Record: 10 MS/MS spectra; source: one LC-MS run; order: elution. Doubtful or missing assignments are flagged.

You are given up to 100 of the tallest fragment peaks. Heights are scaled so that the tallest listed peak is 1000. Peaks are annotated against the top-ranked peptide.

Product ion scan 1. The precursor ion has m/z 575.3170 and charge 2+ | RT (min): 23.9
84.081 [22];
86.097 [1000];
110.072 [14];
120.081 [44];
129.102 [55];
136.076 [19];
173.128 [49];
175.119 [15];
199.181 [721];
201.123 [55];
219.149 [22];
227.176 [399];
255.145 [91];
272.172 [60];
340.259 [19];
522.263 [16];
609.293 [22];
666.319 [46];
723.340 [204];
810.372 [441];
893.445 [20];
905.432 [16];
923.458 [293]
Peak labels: none
Hits: unknown
Observed mass: 1148.619 Da

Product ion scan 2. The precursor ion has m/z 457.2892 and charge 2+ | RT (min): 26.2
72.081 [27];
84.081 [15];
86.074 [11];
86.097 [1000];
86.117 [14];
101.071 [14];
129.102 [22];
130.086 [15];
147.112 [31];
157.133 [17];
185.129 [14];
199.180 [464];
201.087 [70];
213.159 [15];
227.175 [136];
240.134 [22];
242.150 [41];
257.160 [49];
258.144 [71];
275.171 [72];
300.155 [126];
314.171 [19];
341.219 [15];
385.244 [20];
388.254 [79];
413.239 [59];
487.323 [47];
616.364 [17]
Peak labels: [(147.11, "y1 +K"), (275.17, "y3 +AG"), (388.25, "y4 +L"), (227.18, "b2 +IL"), (413.24, "b4 +EG"), (129.10, "y1-H2O"), (130.09, "y1-NH3"), (257.16, "y3-H2O"), (258.14, "y3-NH3"), (199.18, "a2"), (385.24, "a4"), (157.13, "internal-LA-CO"), (185.13, "internal-LA"), (242.15, "internal-LAG"), (300.16, "internal-LEG"), (84.08, "Imm-K-NH3"), (86.10, "Imm-L/I")]
Hits:
1) ILEGLLAGK | medium
Observed mass: 912.564 Da

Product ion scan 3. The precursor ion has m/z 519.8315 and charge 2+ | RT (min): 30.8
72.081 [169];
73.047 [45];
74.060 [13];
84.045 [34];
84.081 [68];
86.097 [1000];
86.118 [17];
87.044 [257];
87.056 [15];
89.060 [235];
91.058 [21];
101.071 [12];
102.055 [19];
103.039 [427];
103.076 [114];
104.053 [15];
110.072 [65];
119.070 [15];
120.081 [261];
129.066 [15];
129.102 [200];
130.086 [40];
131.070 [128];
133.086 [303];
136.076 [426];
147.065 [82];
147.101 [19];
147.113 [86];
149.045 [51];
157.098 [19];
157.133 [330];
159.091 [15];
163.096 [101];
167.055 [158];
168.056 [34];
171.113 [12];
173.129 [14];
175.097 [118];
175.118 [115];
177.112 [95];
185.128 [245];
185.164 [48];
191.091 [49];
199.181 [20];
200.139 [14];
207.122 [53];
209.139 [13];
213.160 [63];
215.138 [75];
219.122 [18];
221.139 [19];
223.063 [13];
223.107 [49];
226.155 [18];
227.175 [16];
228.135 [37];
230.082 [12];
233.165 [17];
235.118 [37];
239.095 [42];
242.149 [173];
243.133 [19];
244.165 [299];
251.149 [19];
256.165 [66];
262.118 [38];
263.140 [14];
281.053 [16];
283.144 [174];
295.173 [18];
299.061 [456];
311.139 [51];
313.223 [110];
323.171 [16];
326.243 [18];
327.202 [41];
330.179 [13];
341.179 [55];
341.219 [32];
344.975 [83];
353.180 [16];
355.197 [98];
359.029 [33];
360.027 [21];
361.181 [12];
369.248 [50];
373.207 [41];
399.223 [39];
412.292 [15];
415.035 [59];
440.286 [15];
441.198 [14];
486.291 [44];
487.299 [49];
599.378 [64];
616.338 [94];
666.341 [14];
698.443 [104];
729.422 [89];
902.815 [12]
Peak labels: none
Hits: no reliable match
Observed mass: 1037.648 Da

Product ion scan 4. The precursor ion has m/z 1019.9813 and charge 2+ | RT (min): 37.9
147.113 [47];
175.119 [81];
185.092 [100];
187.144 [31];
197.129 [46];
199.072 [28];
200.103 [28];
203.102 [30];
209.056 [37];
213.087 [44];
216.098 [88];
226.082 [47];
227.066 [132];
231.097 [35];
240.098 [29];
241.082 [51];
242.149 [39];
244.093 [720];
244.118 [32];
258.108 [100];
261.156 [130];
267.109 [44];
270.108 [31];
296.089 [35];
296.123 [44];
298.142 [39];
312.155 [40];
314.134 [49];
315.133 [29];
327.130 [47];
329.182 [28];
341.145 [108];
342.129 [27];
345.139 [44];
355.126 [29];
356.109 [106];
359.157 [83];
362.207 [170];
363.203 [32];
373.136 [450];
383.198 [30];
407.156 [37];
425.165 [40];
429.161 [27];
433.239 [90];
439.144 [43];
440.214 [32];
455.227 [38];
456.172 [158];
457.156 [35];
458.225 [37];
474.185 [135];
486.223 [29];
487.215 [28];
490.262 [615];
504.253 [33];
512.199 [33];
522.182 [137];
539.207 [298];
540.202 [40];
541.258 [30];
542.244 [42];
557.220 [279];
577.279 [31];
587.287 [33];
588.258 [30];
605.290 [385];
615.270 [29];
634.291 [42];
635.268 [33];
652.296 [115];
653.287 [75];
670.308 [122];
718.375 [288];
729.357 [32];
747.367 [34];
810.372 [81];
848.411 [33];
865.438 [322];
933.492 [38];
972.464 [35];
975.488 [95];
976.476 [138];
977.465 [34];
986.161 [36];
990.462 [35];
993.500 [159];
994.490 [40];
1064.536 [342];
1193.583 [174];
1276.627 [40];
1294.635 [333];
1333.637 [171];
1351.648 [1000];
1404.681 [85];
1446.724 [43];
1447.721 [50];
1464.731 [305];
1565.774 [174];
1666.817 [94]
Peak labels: none
Hits: not identified
Observed mass: 2037.948 Da

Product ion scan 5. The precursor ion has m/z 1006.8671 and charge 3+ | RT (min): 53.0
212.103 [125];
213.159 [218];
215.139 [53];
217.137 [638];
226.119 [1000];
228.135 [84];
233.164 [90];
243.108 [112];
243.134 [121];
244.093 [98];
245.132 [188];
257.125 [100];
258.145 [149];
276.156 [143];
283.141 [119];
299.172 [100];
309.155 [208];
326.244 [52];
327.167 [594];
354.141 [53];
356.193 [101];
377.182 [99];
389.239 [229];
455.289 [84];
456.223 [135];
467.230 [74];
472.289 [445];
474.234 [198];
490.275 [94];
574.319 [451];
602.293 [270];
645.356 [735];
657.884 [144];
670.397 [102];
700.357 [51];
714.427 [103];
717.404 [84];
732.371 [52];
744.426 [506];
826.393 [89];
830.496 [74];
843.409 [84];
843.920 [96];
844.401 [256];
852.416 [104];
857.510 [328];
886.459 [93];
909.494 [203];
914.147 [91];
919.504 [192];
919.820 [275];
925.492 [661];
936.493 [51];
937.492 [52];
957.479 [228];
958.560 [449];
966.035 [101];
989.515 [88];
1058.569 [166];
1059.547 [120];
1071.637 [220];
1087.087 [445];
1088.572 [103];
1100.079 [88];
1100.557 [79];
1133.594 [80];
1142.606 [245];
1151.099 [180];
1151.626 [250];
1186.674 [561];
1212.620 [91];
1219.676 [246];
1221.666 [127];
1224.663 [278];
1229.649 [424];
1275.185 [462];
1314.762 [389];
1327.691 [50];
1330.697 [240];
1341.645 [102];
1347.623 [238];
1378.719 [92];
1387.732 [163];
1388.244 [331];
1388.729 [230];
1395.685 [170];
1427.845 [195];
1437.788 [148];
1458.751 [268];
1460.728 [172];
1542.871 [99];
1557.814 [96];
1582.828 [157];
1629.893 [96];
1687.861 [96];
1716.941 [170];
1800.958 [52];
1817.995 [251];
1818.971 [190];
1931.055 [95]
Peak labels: none
Hits: unidentified
Observed mass: 3017.579 Da

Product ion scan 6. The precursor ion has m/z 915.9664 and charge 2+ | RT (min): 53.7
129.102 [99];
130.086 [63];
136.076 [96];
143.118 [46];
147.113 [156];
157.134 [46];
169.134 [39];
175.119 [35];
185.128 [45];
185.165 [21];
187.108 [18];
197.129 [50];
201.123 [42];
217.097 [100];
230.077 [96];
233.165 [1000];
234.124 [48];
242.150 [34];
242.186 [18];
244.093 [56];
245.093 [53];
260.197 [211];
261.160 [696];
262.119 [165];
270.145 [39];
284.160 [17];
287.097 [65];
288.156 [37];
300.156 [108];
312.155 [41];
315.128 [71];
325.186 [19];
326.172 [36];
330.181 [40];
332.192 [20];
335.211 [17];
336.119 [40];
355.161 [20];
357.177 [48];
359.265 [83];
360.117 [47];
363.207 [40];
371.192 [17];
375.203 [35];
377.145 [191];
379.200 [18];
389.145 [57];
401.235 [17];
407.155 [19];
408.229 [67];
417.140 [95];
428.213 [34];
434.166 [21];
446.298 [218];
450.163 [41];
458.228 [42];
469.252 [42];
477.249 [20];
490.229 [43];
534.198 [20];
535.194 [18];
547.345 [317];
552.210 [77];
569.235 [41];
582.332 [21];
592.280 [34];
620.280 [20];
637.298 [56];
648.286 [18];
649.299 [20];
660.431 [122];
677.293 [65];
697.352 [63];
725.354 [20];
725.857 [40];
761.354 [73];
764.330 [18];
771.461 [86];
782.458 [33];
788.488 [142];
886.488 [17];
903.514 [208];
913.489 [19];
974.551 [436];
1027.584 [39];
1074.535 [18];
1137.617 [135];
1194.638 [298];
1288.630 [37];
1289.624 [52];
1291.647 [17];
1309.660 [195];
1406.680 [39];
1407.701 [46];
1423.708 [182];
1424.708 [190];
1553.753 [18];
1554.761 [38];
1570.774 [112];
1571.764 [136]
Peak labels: none
Hits: no confident match
Observed mass: 1829.918 Da
Several fragments fit a peptide of similar m/z: FLFNNGYADQITSVLK (2+), giving y1 147.11, y2 260.20, b2 261.16, y3 359.27, b3 408.23, y4 446.30, y5 547.35, y6 660.43, y7 788.49, y8 903.51, y9 974.55, y10 1137.62, y11 1194.64

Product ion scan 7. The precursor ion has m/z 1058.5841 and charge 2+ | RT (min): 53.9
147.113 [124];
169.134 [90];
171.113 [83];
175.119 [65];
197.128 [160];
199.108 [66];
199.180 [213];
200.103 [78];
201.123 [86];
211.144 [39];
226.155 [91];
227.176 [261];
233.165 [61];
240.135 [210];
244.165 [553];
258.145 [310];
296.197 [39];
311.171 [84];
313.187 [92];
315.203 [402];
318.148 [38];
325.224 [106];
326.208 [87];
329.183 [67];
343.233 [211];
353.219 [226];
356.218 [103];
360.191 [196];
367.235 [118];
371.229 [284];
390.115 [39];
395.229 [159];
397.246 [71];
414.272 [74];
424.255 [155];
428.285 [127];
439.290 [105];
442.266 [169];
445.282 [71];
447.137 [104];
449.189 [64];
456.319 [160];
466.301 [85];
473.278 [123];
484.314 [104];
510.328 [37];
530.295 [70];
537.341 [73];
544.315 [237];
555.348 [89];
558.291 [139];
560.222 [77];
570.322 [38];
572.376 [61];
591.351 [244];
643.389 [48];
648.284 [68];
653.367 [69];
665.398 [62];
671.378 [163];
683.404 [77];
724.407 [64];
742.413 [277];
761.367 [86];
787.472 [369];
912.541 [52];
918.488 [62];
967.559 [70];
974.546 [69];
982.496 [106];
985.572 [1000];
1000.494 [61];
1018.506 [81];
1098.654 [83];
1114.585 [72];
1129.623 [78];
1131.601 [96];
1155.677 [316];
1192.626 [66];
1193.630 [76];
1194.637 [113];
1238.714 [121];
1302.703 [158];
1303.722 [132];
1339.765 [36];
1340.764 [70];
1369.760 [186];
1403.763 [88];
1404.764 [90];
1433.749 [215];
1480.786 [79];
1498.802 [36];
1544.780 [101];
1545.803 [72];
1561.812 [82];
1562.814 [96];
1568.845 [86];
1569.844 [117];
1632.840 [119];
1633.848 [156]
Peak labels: none
Hits: no reliable match
Observed mass: 2115.154 Da

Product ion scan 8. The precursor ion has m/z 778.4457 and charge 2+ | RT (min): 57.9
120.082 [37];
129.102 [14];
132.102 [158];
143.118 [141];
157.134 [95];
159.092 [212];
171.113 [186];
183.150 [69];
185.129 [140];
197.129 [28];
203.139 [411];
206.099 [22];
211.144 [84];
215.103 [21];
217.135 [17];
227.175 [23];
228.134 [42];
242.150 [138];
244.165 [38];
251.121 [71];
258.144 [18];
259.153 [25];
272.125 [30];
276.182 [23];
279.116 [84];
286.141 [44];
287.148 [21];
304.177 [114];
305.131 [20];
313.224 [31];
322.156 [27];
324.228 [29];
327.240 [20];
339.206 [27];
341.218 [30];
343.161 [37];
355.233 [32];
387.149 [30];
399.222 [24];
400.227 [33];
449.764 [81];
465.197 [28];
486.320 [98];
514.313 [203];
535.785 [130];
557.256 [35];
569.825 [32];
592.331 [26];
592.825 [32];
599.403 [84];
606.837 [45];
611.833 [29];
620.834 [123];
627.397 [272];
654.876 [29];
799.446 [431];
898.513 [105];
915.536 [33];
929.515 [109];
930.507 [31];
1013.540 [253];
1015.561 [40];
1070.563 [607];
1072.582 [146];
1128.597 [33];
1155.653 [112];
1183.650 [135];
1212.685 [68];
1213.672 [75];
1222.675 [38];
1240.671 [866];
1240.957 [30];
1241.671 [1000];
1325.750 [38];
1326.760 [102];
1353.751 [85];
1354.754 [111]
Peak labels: none
Hits: no confident match
Observed mass: 1554.877 Da

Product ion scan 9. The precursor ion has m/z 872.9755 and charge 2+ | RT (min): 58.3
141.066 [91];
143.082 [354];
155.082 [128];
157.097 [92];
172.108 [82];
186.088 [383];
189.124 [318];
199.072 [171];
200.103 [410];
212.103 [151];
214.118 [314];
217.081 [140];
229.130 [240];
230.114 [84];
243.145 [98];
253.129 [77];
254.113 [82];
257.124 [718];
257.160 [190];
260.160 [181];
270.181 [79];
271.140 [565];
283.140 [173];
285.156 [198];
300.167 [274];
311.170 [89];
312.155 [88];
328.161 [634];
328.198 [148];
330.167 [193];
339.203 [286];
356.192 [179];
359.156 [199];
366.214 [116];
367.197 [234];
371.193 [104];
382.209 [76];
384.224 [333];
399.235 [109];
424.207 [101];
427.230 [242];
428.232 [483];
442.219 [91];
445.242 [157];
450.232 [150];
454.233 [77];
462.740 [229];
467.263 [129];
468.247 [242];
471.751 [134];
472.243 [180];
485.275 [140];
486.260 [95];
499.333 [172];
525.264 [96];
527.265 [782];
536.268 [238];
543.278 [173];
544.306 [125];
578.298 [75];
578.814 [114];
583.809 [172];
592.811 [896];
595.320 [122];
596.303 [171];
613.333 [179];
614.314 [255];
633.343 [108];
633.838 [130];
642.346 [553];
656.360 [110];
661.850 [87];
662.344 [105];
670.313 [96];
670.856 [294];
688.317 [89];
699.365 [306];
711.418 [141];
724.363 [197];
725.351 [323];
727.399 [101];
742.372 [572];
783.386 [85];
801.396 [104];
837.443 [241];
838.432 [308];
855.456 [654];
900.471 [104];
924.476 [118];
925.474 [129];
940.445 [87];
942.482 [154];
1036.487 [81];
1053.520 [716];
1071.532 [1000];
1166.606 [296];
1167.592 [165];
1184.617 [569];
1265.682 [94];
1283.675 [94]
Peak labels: none
Hits: none found
Observed mass: 1743.936 Da

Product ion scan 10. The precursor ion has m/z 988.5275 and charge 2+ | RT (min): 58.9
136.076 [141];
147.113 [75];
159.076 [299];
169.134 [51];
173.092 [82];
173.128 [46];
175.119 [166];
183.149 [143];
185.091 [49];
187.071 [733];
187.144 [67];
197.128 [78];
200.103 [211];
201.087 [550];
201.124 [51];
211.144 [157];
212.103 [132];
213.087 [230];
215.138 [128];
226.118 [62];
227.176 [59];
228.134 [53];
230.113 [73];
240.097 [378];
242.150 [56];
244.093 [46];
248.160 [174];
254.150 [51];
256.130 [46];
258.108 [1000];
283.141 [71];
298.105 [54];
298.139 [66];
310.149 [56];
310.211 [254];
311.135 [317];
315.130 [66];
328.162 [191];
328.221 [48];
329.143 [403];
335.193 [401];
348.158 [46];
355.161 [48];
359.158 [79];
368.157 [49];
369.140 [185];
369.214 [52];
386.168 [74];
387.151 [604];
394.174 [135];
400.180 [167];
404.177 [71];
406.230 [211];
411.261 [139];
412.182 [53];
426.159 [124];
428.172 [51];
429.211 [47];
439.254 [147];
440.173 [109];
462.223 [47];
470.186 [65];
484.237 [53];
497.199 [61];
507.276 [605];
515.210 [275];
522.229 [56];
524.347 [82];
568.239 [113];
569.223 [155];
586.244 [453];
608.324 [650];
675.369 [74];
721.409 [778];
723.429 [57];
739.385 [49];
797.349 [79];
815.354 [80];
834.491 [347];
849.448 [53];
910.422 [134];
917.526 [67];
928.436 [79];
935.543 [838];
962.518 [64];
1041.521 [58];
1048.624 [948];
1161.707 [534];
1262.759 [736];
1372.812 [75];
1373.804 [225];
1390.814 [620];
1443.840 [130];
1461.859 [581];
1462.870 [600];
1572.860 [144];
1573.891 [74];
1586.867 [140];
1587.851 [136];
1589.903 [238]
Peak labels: none
Hits: no peptide assigned
Observed mass: 1975.040 Da

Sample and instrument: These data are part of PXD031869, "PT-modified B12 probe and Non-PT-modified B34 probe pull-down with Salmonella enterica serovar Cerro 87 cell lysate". The sample comes from Salmonella enterica subsp. enterica serovar Cerro. Pull-down of proteins from Salmonella enterica serovar Cerro 87 lysate using biotinylated DNA probes with or without phosphorothioate (PT) modification. The design compares proteins bound to the PT-modified probe (B12) with those bound to the non-PT probe (B34), which has the same sequence. The sample: strain: Cerro 87; material: cell lysate pull-down; medium: LB; treatment: PT-modified DNA probe B12 pull-down. Enzyme used for proteolysis: trypsin. Mass spectrometer used: Q Exactive.